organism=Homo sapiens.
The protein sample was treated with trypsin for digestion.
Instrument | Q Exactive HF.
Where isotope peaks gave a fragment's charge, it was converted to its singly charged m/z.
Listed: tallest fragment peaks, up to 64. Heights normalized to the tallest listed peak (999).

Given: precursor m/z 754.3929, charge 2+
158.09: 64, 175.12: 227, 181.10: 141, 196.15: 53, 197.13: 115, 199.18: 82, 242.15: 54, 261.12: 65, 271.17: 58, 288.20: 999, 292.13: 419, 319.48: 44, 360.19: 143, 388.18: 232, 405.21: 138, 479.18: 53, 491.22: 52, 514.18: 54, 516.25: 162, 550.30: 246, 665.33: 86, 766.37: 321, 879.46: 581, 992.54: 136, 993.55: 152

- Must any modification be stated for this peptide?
  Yes. Modification list: cyclisation to pyroglutamate on the N-terminus.

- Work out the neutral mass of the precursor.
  Neutral mass = 2 × (m/z − 1.00728) = 1506.771 Da.

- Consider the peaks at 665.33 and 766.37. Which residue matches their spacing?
  The observed gap, 101.04, agrees with the residue mass of threonine (T), 101.05.

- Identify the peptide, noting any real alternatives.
  (-17.03)-QLYQILTDFDIR, probability 0.99

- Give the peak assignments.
  y1-NH3 158.09; y1 175.12; a2 197.13; internal QI 242.15; y2-NH3 271.17; y2 288.20; internal YQ 292.13; a3 360.19; b3 388.18; internal LYQ 405.21; internal DFDI 491.22; b4 516.25; y4 550.30; y5 665.33; y6 766.37; y7 879.46; y8 992.54; y8 isotope 993.55